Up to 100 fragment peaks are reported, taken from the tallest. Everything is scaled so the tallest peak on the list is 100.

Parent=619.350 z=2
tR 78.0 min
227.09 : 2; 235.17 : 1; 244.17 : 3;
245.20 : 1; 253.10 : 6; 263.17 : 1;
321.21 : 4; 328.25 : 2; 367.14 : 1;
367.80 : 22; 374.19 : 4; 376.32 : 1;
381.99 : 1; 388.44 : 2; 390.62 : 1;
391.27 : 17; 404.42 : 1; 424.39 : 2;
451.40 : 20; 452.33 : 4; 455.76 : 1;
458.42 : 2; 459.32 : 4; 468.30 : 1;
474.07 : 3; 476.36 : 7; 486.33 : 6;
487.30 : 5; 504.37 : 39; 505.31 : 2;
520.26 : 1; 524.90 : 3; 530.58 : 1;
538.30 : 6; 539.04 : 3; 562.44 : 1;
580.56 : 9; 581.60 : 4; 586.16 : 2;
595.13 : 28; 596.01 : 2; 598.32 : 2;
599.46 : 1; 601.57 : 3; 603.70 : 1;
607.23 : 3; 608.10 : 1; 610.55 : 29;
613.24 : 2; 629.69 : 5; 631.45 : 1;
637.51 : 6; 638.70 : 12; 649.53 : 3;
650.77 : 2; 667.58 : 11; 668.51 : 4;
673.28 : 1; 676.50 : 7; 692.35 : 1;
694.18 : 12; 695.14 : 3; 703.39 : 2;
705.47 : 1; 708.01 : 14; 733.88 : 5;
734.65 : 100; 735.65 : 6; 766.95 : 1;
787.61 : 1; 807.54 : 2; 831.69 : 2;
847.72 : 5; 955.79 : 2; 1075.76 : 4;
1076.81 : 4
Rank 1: QDFLPWK(tmtpro) (fairly high, 95%)
Modified residues: a TMTpro tag on K7
Elemental formula: C54[13C]7H89N11[15N]2O14
Calculated monoisotopic mass: 1236.6827 Da
Explained intensity: 51%
Neutral mass: 1236.685 Da
Residues whose order the peaks leave open: Q1-D2
Peak assignments: 734.65 is y3+, 504.37 is b4+, 610.55 is precursor-H2O++, 451.40 is y1+, 391.27 is b3+, 476.36 is a4+, 486.33 is b4-H2O+, 637.51 is y2+, 735.65 is y3+ isotope, 847.72 is y4+, 452.33 is y1+ isotope, 374.19 is b3-NH3+, 244.17 is b2+, 505.31 is b4+ isotope

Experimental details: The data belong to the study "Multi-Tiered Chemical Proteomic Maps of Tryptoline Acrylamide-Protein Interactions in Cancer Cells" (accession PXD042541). This one is from Homo sapiens. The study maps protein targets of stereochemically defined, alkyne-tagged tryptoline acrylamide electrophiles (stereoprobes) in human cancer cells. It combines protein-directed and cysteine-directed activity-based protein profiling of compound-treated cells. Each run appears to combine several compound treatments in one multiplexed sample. Protein digestion was performed with trypsin. The experiment used CID for fragmentation. Expect fragment mass errors of up to 0.5 m/z.